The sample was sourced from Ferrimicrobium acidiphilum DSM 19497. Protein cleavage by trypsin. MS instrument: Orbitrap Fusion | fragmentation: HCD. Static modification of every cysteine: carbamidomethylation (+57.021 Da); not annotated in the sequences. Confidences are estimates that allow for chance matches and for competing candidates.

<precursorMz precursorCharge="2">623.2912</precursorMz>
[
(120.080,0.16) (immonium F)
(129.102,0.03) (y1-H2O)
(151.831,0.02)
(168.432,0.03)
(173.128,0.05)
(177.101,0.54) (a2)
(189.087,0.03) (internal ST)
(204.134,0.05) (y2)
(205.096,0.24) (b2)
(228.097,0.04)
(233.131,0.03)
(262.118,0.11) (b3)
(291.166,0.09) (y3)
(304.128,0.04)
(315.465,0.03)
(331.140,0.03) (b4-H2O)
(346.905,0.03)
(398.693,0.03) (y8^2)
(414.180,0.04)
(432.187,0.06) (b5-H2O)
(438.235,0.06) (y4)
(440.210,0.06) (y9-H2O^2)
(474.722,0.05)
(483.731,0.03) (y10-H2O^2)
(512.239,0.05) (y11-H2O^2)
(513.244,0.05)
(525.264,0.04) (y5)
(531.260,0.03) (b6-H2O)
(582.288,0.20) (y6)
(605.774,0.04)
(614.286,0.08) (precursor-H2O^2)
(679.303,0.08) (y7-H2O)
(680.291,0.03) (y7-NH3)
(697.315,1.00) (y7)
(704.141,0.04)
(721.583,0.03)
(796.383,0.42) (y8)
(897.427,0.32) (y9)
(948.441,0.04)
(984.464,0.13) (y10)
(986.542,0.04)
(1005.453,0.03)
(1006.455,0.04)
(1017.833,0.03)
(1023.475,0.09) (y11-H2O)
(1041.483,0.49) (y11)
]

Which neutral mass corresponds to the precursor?
A neutral mass of 1244.568 Da follows from (m/z − 1.00728) × 2.

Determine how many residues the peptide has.
13 residues long.

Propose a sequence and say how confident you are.
GFGSTVN(+0.98)GSFSGK (99%)